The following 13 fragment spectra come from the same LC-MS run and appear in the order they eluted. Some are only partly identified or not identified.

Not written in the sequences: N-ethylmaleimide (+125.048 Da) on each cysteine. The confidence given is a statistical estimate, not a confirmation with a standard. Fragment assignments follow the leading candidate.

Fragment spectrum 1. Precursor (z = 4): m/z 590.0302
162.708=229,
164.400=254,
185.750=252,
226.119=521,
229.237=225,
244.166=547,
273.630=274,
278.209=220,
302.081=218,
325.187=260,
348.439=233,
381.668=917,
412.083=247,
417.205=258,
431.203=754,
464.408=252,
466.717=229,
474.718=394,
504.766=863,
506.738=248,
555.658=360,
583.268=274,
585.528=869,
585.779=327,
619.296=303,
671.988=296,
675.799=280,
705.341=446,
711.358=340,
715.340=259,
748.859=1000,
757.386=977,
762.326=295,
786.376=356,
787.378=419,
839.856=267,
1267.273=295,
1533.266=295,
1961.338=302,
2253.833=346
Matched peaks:
| m/z | ion |
|---|---|
| 226.119 | int. QP |
| 244.166 | y2 |
| 273.630 | b4^2 |
| 381.668 | b6^2 |
| 431.203 | b7^2 |
| 474.718 | b8^2 |
| 504.766 | y9^2 |
| 585.528 | parent-18^4 |
| 585.779 | parent-17^4 |
| 619.296 | y11^2 |
| 705.341 | y13^2 |
| 748.859 | y14^2 |
| 762.326 | b6 |
| 786.376 | parent^3 |
Interpretation: HRHDSEVSATNN(+0.98)GSHVQQQPK
Match confidence: 0.75
Alternative assignments: HRHDSEVSATN(+0.98)NGSHVQQQPK [0.10]

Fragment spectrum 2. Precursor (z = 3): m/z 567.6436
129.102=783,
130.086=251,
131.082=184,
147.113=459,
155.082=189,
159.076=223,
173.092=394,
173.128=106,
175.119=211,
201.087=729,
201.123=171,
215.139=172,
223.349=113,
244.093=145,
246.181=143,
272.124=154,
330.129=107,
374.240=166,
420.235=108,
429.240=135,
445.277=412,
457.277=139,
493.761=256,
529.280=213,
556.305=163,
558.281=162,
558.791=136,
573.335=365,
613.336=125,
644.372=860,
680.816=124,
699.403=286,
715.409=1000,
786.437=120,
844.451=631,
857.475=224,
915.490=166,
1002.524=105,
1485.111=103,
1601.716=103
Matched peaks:
| m/z | ion |
|---|---|
| 129.102 | b2^2 |
| 130.086 | y1-17 |
| 131.082 | int. SA-28 |
| 147.113 | y1 |
| 159.076 | int. SA |
| 173.092 | int. AE-28 |
| 201.087 | int. AE |
| 246.181 | y2 |
| 272.124 | int. AQ(+0.98)A |
| 374.240 | y3 |
| 420.235 | b8-18^2 |
| 429.240 | b8^2 |
| 445.277 | y4 |
| 457.277 | b4 |
| 493.761 | b9^2 |
| 529.280 | b10^2 |
| 556.305 | y5-17 |
| 573.335 | y5 |
| 644.372 | y6 |
| 699.403 | b6 |
| 715.409 | y7 |
| 786.437 | b7 |
| 844.451 | y8 |
| 857.475 | b8 |
| 915.490 | y9 |
| 1002.524 | y10 |
Interpretation: KKAELESAQ(+0.98)AAQAQVK
Match confidence: 0.99
PTMs: deamidation on Q9
Chemical formula: C72H125N21O26
Cleavages seen: 12 of 15
Taxon: Drosophila melanogaster
Order not shown by the fragments: A3-E4, L5-E6

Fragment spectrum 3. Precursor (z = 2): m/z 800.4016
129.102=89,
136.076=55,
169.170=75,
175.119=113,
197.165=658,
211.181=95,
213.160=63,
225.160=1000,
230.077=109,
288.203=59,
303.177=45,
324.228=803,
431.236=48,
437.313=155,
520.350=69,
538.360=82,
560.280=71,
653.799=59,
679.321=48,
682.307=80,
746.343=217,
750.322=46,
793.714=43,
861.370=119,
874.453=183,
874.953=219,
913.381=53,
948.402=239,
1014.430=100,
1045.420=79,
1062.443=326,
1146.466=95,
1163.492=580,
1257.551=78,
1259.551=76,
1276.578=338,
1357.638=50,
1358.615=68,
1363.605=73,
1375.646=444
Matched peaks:
| m/z | ion |
|---|---|
| 175.119 | y1 |
| 197.165 | a2 |
| 213.160 | int. VL |
| 225.160 | b2 |
| 303.177 | y2 |
| 324.228 | b3 |
| 431.236 | y3 |
| 437.313 | b4 |
| 520.350 | b5-18 |
| 538.360 | b5 |
| 560.280 | y4 |
| 679.321 | y12-18^2 |
| 746.343 | y6 |
| 861.370 | y7 |
| 948.402 | y8 |
| 1045.420 | y9-17 |
| 1062.443 | y9 |
| 1146.466 | y10-17 |
| 1163.492 | y10 |
| 1259.551 | y11-17 |
| 1276.578 | y11 |
| 1357.638 | y12-18 |
| 1358.615 | y12-17 |
| 1375.646 | y12 |
Interpretation: (+26.02)-VVVLTNSDGEEQQR
Match confidence: 0.85
PTMs: an acetaldehyde adduct on the N-terminus
Cleavages seen: 11 of 13
Taxon: Drosophila melanogaster
Order not shown by the fragments: V1-V2, G9-E10

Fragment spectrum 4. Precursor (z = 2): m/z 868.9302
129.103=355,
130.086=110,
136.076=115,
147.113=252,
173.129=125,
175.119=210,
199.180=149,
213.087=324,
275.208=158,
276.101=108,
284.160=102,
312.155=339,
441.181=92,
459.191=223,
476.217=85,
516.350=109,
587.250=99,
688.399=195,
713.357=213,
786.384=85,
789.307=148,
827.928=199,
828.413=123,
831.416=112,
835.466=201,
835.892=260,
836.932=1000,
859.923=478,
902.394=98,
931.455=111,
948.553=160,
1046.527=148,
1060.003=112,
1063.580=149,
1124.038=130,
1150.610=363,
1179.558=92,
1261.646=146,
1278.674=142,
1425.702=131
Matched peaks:
| m/z | ion |
|---|---|
| 129.103 | y1-18 |
| 130.086 | y1-17 |
| 147.113 | y1 |
| 213.087 | b2 |
| 275.208 | y2 |
| 276.101 | int. M(+15.99)Q |
| 284.160 | a3 |
| 312.155 | b3 |
| 441.181 | b4-18 |
| 459.191 | b4 |
| 516.350 | y4 |
| 587.250 | b5 |
| 688.399 | y6 |
| 713.357 | y12^2 |
| 789.307 | b7 |
| 835.466 | y7 |
| 836.932 | parent-64^2 |
| 859.923 | parent-18^2 |
| 902.394 | b8 |
| 948.553 | y8 |
| 1063.580 | y9 |
| 1150.610 | y10 |
| 1261.646 | y11-17 |
| 1278.674 | y11 |
| 1425.702 | y12 |
Interpretation: (+26.02)-EGVM(+15.99)QSDLFGDQLKK
Match confidence: 0.85
PTMs: an acetaldehyde adduct on the N-terminus and oxidation on M4
Cleavages seen: 11 of 14
Taxon: Drosophila melanogaster
Order not shown by the fragments: E1-G2, G10-D11, Q12-L13

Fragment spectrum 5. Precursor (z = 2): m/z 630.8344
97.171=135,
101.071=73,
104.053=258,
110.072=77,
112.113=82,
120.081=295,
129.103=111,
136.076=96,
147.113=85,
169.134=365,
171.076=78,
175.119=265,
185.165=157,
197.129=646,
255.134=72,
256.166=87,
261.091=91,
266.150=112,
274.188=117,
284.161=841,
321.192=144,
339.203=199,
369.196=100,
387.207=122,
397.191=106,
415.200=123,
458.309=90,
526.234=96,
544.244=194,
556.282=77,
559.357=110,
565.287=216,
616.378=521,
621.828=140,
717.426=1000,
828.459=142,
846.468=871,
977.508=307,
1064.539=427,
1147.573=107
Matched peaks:
| m/z | ion |
|---|---|
| 104.053 | Imm-M |
| 112.113 | a1 |
| 169.134 | a2 |
| 175.119 | y1 |
| 197.129 | b2 |
| 256.166 | a3 |
| 261.091 | int. ME |
| 266.150 | b3-18 |
| 274.188 | y2 |
| 284.161 | b3 |
| 387.207 | a4 |
| 397.191 | b4-18 |
| 415.200 | b4 |
| 458.309 | y4 |
| 526.234 | b5-18 |
| 544.244 | b5 |
| 559.357 | y5 |
| 616.378 | y6 |
| 621.828 | parent-18^2 |
| 717.426 | y7 |
| 828.459 | y8-18 |
| 846.468 | y8 |
| 977.508 | y9 |
| 1064.539 | y10 |
Interpretation: (+26.02)-LGSMETGTALVR
Match confidence: 0.85
PTMs: an acetaldehyde adduct on the N-terminus
Cleavages seen: 9 of 11
Taxon: Drosophila melanogaster
Order not shown by the fragments: L1-G2, A9-L10

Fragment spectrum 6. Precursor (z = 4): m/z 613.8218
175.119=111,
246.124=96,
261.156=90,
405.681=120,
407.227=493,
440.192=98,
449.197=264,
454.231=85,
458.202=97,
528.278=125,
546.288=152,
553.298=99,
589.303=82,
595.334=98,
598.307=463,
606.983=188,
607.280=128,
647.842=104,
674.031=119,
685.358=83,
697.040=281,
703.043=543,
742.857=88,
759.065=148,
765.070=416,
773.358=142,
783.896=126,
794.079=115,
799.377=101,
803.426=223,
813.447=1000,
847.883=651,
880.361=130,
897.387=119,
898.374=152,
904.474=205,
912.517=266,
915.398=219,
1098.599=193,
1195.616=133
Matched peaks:
| m/z | ion |
|---|---|
| 589.303 | y11-18^2 |
| 598.307 | y11^2 |
| 647.842 | y12^2 |
| 674.031 | y18^3 |
| 685.358 | y6-17 |
| 703.043 | y19^3 |
| 765.070 | y20^3 |
| 794.079 | y21^3 |
| 803.426 | y7 |
| 904.474 | y8 |
| 1195.616 | y11 |
Interpretation: ASWSEIDRVIVPGHTTEAQVQK with an M+1 precursor
Match confidence: 0.90
PTMs: none
Chemical formula: C107H171N31O35
Cleavages seen: 8 of 21
Order not shown by the fragments: E5-I10, P12-H14, T16-K22

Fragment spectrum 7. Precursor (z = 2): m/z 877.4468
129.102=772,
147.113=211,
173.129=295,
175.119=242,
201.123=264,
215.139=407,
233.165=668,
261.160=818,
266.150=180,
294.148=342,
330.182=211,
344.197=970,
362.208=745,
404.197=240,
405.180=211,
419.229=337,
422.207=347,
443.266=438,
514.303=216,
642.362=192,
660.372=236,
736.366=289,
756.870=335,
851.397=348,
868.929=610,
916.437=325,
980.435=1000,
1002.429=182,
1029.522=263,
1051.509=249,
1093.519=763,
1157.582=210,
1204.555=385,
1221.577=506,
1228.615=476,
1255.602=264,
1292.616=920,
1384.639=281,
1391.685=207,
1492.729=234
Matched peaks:
| m/z | ion |
|---|---|
| 129.102 | y1-18 |
| 147.113 | y1 |
| 173.129 | int. TV-28 |
| 201.123 | int. TV |
| 233.165 | a2 |
| 261.160 | b2 |
| 294.148 | y2 |
| 344.197 | b3-18 |
| 362.208 | b3 |
| 404.197 | y3-18 |
| 405.180 | y3-17 |
| 419.229 | int. FTVA |
| 422.207 | y3 |
| 443.266 | b4-18 |
| 514.303 | b5-18 |
| 642.362 | b6-18 |
| 660.372 | b6 |
| 736.366 | y6 |
| 851.397 | y7 |
| 916.437 | y8-64 |
| 980.435 | y8 |
| 1029.522 | y9-64 |
| 1093.519 | y9 |
| 1157.582 | y10-64 |
| 1204.555 | y10-17 |
| 1221.577 | y10 |
| 1228.615 | y11-64 |
| 1292.616 | y11 |
| 1391.685 | y12 |
| 1492.729 | y13 |
Interpretation: IFTVAQIEDNSIQM(+15.99)K with an M+1 precursor
Match confidence: 0.99
PTMs: oxidation on M14
Chemical formula: C76H125N19O26S
Cleavages seen: 11 of 14
Taxon: Drosophila melanogaster
Order not shown by the fragments: I1-F2, N10-I12

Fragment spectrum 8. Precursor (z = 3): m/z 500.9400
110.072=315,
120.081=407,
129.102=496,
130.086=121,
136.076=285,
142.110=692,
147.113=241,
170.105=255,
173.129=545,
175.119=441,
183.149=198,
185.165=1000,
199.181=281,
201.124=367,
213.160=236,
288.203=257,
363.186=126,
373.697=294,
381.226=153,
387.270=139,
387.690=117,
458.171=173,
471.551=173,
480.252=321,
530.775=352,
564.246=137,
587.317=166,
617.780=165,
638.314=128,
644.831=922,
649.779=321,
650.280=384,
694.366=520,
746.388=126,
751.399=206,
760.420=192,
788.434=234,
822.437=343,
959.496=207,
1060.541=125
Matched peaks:
| m/z | ion |
|---|---|
| 110.072 | Imm-H |
| 120.081 | Imm-F |
| 129.102 | y1-18 |
| 130.086 | y1-17 |
| 147.113 | y1 |
| 185.165 | a2 |
| 213.160 | b2 |
| 363.186 | y3 |
| 480.252 | y8^2 |
| 530.775 | y9^2 |
| 587.317 | y10^2 |
| 638.314 | y5 |
| 644.831 | y11^2 |
| 694.366 | y12^2 |
| 751.399 | y6 |
| 822.437 | y7 |
| 959.496 | y8 |
| 1060.541 | y9 |
Interpretation: IVDITHALFQTN(+0.98)K
Match confidence: 0.90
PTMs: deamidation on N12
Chemical formula: C68H109N17O21
Cleavages seen: 10 of 12
Taxon: Drosophila melanogaster
Order not shown by the fragments: F9-Q10, T11-N12

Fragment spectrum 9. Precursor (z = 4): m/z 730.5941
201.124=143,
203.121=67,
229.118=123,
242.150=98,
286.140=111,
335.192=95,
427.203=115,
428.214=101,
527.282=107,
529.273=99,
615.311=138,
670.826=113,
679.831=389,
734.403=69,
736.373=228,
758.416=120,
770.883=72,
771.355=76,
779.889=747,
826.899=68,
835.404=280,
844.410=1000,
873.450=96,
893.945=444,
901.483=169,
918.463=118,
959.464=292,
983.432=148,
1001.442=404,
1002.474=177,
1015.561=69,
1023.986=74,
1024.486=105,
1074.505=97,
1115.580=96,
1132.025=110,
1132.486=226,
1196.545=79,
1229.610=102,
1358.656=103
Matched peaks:
| m/z | ion |
|---|---|
| 201.124 | int. SI |
| 229.118 | int. EV |
| 242.150 | b3 |
| 286.140 | int. VGE |
| 335.192 | y3 |
| 428.214 | b5 |
| 527.282 | b6 |
| 529.273 | y5 |
| 615.311 | y11^2 |
| 670.826 | y12-18^2 |
| 679.831 | y12^2 |
| 736.373 | y13^2 |
| 758.416 | y7 |
| 770.883 | y14-18^2 |
| 771.355 | b8 |
| 779.889 | y14^2 |
| 835.404 | y15-18^2 |
| 844.410 | y15^2 |
| 873.450 | y8 |
| 893.945 | y16^2 |
| 959.464 | y17^2 |
| 983.432 | b10-18 |
| 1001.442 | b10 |
| 1023.986 | y18^2 |
| 1024.486 | y18^2 isotope |
| 1074.505 | y19^2 |
| 1132.025 | y20^2 |
| 1132.486 | b11 |
| 1196.545 | y21^2 |
| 1229.610 | y11 |
| 1358.656 | y12 |
Interpretation: AAVGEVEDTEMVESIENLEDTKGHSTK with an M+1 precursor
Match confidence: 0.99
PTMs: none
Chemical formula: C120H196N32O50S
Cleavages seen: 17 of 26
Taxon: Drosophila melanogaster
Order not shown by the fragments: A1-V3, G4-E5, N17-E19, T21-K22, G23-H24, S25-K27

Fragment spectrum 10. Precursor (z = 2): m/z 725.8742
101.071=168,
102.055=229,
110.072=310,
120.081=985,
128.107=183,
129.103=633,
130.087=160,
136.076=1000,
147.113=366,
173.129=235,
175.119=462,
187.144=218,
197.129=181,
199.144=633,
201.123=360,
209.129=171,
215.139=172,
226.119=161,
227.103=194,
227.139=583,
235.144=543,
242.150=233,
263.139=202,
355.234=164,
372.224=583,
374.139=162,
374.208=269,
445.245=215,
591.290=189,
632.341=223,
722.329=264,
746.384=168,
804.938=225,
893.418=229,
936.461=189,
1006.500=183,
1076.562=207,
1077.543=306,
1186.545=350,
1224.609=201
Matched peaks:
| m/z | ion |
|---|---|
| 101.071 | Imm-Q |
| 120.081 | Imm-F |
| 129.103 | y1-18 |
| 130.087 | y1-17 |
| 136.076 | Imm-Y |
| 147.113 | y1 |
| 199.144 | a2 |
| 209.129 | b2-18 |
| 226.119 | int. PQ |
| 227.139 | b2 |
| 372.224 | y3 |
| 374.208 | b3 |
| 445.245 | b4 |
| 632.341 | y5 |
| 746.384 | y6 |
| 893.418 | y7 |
| 1006.500 | y8 |
| 1077.543 | y9 |
| 1224.609 | y10 |
Interpretation: (+42.01)-ALFALM(+15.99)NPYPQK
Match confidence: 0.75

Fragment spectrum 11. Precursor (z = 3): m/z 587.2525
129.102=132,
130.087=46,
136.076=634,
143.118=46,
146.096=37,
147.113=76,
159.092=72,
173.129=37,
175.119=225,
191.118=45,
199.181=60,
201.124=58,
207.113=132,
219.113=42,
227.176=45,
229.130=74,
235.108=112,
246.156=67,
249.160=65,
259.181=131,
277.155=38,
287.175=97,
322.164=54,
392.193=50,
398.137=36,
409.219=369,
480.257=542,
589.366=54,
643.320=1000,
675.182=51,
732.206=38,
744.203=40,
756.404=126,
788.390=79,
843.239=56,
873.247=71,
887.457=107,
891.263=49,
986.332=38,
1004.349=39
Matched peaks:
| m/z | ion |
|---|---|
| 136.076 | Imm-Y |
| 175.119 | y1 |
| 199.181 | int. LI-28 |
| 207.113 | int. YA-28 |
| 227.176 | int. LI |
| 229.130 | y2-17 |
| 235.108 | int. YA |
| 246.156 | y2 |
| 249.160 | int. YI-28 |
| 277.155 | int. YI |
| 322.164 | y5^2 |
| 392.193 | y3-17 |
| 409.219 | y3 |
| 480.257 | y4 |
| 643.320 | y5 |
| 675.182 | b5 |
| 744.203 | b6-18 |
| 756.404 | y6 |
| 873.247 | b7-18 |
| 891.263 | b7 |
| 986.332 | b8-18 |
| 1004.349 | b8 |
Interpretation: ESYIESELIYAYAR + an iron(III) ion in place of three protons (+52.911 Da) (site open)
Match confidence: 0.90
Taxon: Drosophila melanogaster

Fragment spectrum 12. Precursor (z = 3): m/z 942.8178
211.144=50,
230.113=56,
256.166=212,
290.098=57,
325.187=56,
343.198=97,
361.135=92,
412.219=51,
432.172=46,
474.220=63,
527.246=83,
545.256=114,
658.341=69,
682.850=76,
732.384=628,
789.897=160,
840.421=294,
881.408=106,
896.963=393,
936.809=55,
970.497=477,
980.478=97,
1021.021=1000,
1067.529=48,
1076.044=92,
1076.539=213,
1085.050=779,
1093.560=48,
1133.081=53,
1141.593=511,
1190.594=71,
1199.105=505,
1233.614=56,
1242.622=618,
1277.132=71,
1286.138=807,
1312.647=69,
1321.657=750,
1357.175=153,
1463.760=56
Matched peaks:
| m/z | ion |
|---|---|
| 230.113 | int. QT |
| 256.166 | b3 |
| 290.098 | int. SSD |
| 325.187 | b4-18 |
| 343.198 | b4 |
| 361.135 | int. ASSD |
| 412.219 | b5-18 |
| 527.246 | b6-18 |
| 545.256 | b6 |
| 658.341 | b7 |
| 682.850 | y11^2 |
| 732.384 | y12^2 |
| 789.897 | y13^2 |
| 840.421 | y14^2 |
| 881.408 | y7 |
| 896.963 | y15^2 |
| 936.809 | parent-18^3 |
| 970.497 | y16^2 |
| 980.478 | y8 |
| 1021.021 | y17^2 |
| 1076.044 | y18-18^2 |
| 1076.539 | y9-17 |
| 1085.050 | y18^2 |
| 1093.560 | y9 |
| 1133.081 | y19-17^2 |
| 1141.593 | y19^2 |
| 1199.105 | y20^2 |
| 1233.614 | y21-18^2 |
| 1242.622 | y21^2 |
| 1277.132 | y22-18^2 |
| 1286.138 | y22^2 |
| 1312.647 | y23-18^2 |
| 1321.657 | y23^2 |
| 1357.175 | y24^2 |
| 1463.760 | y12 |
Interpretation: LAASSDLQTFLTDVRDIVSW(+31.99)SSNLR
Match confidence: 0.80

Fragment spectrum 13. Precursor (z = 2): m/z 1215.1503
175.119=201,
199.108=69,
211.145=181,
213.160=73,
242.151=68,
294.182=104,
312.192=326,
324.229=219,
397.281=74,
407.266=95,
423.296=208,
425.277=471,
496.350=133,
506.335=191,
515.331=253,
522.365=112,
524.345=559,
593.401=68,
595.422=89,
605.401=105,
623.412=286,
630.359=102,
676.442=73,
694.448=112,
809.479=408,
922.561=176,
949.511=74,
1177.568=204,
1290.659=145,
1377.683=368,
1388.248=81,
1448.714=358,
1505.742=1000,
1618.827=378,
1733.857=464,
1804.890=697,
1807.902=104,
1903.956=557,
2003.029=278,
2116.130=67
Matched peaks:
| m/z | ion |
|---|---|
| 175.119 | y1 |
| 199.108 | b2 |
| 211.145 | int. PL |
| 213.160 | int. LV |
| 242.151 | int. IGA |
| 294.182 | b3-18 |
| 312.192 | b3 |
| 324.229 | int. PLL |
| 397.281 | a4 |
| 407.266 | b4-18 |
| 423.296 | int. PLLV |
| 425.277 | b4 |
| 496.350 | a5 |
| 506.335 | b5-18 |
| 515.331 | y4 |
| 522.365 | int. PLLVV |
| 524.345 | b5 |
| 593.401 | int. PLLVVA |
| 595.422 | a6 |
| 605.401 | b6-18 |
| 623.412 | b6 |
| 630.359 | y5 |
| 676.442 | b7-18 |
| 694.448 | b7 |
| 809.479 | b8 |
| 922.561 | b9 |
| 949.511 | y8 |
| 1177.568 | y9 |
| 1290.659 | y10 |
| 1377.683 | y11 |
| 1448.714 | y12 |
| 1505.742 | y13 |
| 1618.827 | y14 |
| 1733.857 | y15 |
| 1804.890 | y16 |
| 1903.956 | y17 |
| 2003.029 | y18 |
Interpretation: TPLLVVADIGASLCGYVDNLLR with an M+2 precursor
Match confidence: 0.99
PTMs: only the fixed ones
Chemical formula: C109H179N27O33S
Cleavages seen: 16 of 21
Taxon: Drosophila melanogaster
Order not shown by the fragments: T1-P2, G15-V17, N19-L21

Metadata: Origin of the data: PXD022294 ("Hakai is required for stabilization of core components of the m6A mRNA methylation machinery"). Sample from Drosophila melanogaster. S2R+ cells depleted by dsRNA over 6 days, MG132 for 6 h before RIPA lysis; SILAC heavy/light lysates mixed 1:1, in-gel trypsin digestion, C18 StageTips; LC-MS/MS on Q Exactive Plus, MaxQuant quantification. The sample: strain: S2R+; material: cells; genotype: control knockdown (lacZ dsRNA). enzyme=trypsin. Fragmentation by HCD; spectra measured on Q Exactive Plus.